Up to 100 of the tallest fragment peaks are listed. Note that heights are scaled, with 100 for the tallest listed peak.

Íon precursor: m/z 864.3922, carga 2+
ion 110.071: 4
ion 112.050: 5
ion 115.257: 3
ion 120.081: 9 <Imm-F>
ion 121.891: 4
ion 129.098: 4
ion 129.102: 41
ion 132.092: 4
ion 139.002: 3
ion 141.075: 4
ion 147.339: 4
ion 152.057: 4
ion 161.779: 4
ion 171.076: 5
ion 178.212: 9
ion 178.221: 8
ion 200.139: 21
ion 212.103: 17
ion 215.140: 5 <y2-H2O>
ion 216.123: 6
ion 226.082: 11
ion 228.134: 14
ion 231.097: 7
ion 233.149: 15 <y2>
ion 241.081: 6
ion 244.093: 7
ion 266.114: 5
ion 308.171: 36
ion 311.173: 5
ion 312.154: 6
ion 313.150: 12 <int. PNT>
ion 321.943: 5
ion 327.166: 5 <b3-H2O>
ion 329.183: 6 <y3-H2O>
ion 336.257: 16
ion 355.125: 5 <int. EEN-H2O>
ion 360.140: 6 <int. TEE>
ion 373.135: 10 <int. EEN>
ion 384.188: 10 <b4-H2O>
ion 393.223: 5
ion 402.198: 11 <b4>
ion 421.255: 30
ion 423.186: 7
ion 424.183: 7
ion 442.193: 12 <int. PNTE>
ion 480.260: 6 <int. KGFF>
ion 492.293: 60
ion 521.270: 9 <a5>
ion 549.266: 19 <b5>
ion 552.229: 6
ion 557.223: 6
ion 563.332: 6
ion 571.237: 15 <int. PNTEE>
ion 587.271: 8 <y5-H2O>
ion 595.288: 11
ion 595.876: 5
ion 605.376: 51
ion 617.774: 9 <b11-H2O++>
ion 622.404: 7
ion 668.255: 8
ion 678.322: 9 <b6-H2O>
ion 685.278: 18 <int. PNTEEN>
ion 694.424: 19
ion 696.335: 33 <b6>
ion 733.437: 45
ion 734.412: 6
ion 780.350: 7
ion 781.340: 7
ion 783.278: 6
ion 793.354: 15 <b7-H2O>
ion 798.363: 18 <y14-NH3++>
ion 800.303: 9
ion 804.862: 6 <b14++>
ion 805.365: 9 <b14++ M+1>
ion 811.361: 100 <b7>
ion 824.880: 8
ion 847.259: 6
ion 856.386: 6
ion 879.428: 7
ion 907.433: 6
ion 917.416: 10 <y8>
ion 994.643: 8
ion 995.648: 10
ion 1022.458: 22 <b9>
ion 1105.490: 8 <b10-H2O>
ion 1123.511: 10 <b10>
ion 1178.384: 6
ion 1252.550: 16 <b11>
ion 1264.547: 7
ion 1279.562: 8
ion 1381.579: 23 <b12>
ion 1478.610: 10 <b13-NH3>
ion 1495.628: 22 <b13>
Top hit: DTKGFFDPNTEENLT (very strong, 99%)
Modified residues: none
Error: +0.7 ppm
Measured neutral mass: 1726.770 Da
Order taken from the database: D1-G4, P8-N9

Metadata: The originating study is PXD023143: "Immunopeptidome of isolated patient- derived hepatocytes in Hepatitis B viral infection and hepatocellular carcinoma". The sample was prepared from Homo sapiens. Sample conditions: extract: HLA-I bound peptides (immunoprecipitation). These are peptides measured without any protease digest. Fragmentation: HCD; instrument: Orbitrap Fusion Lumos.